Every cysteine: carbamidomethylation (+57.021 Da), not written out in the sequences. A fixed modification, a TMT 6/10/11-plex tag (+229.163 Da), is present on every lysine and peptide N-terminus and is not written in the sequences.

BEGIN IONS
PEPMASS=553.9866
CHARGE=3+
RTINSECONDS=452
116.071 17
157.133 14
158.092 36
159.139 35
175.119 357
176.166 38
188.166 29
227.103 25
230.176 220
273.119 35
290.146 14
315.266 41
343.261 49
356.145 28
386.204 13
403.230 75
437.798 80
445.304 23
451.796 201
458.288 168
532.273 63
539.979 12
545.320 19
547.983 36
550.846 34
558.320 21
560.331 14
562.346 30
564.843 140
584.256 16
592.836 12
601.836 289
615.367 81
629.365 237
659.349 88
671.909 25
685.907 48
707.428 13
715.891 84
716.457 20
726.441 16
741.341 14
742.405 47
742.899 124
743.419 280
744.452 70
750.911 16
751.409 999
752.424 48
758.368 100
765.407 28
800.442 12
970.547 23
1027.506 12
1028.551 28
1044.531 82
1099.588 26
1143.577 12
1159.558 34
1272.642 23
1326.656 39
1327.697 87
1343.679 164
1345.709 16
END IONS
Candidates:
1. IDSKPEELDR - confident, 99%
Modifications: only the fixed ones; Calculated mass: 1658.9245 Da; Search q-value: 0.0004; Taxon: Escherichia coli; Precursor neutral mass: 1658.938 Da; Cleavage: one end was not made by the enzyme; Order not shown by the fragments: P5-E6
Ion assignments:
* 175.12 = y(1)
* 290.15 = y(2)
* 403.23 = y(3)
* 532.27 = y(4)
* 758.37 = y(6)
* 558.32 = y(7)^2
* 601.84 = y(8)^2
* 659.35 = y(9)^2
* 343.26 = b(1)
* 458.29 = b(2)
* 545.32 = b(3)
* 451.80 = b(4)^2
* 564.84 = b(6)^2
* 629.37 = b(7)^2
* 685.91 = b(8)^2
* 743.42 = b(9)^2
* 158.09 = y(1)-NH3
* 273.12 = y(2)-NH3
* 386.20 = y(3)-NH3
* 741.34 = y(6)-NH3
* 592.84 = y(8)-H2O^2
* 315.27 = a(1)
* 547.98 = parent-H2O^3
* 227.10 = PE internal
* 356.15 = PEE internal
* 445.30 = SK internal
* 560.33 = DSK internal
* 584.26 = PEELD internal

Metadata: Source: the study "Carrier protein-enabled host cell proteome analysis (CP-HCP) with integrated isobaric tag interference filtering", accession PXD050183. Sample origin: Escherichia coli. Experimental condition: strain: DH5-alpha; material: cell lysate digest; medium: LB broth. The proteins had been digested by trypsin. The mass spectrometer used was Orbitrap Fusion, with HCD as the fragmentation method.